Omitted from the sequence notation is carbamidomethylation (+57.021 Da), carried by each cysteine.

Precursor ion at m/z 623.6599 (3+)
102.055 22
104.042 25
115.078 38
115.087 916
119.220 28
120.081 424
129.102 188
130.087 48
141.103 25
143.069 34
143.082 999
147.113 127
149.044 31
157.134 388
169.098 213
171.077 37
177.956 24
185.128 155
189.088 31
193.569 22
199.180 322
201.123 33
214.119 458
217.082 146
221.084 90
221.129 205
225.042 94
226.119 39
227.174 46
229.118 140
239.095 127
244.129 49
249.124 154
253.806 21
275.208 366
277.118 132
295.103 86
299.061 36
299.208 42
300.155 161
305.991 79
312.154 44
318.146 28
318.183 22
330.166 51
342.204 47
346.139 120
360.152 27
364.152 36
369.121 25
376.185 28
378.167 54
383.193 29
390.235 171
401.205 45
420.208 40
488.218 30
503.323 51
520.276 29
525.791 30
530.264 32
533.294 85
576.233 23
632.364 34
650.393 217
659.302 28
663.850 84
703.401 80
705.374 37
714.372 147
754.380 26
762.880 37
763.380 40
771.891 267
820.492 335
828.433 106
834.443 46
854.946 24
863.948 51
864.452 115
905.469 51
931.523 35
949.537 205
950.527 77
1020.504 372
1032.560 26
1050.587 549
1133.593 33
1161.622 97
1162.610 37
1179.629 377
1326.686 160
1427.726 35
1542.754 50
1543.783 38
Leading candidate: AAALDTFETEGLFLN(deam)KK, confident, 99%
Precursor error: +0.6 ppm | Share of listed intensity explained: 76% | Bond coverage: 14 of 16 | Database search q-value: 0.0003 | Observed mass: 1867.958 Da | Order not shown by the fragments: G11-L12
Fragment matches: b2 = 143.082, a2 = 115.087, y9 = 1050.587, b3 = 214.119, immonium F = 120.081, internal AL-CO = 157.134, y10 = 1179.629, y2 = 275.208, y7 = 820.492, y13^2 = 771.891, y5 = 650.393, y8 = 949.537, internal TF-CO = 221.129, y1-H2O = 129.102, y3 = 390.235, internal ALD = 300.155, y11 = 1326.686, internal AL = 185.128, internal TF = 249.124, y12^2 = 714.372, internal DT = 217.082, internal LD = 229.118, internal FE = 277.118, y1 = 147.113, internal DTF-H2O = 346.139, y14^2 = 828.433, y10-H2O = 1161.622, y11^2 = 663.850, internal TFE = 378.167, y15^2 = 863.948, y4 = 503.323, internal LDT = 330.166, y13 = 1542.754, internal N(deam)K = 244.129, y1-NH3 = 130.087, internal ALDT = 401.205, internal LDT-H2O = 312.154, y13-NH3^2 = 763.380, y10-NH3 = 1162.610, y12-H2O^2 = 705.374, y13-H2O^2 = 762.880, internal DTF = 364.152, y12 = 1427.726, y8-H2O = 931.523, internal LD-CO = 201.123, internal DT-CO = 189.088, y9^2 = 525.791, internal FLN(deam) = 376.185, y9-H2O = 1032.560, y15-H2O^2 = 854.946, immonium E = 102.055, internal GLF = 318.183

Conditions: Taxonomy: Clostridioides difficile 630. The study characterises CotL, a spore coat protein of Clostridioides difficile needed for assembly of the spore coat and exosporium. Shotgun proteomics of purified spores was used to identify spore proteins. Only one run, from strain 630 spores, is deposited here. Sample details: strain: 630; material: spores; extract: total spore proteins, urea 8 M. Peptides were produced with trypsin as the protease. For these measurements the instrument was Q Exactive HF and fragmentation was done by HCD.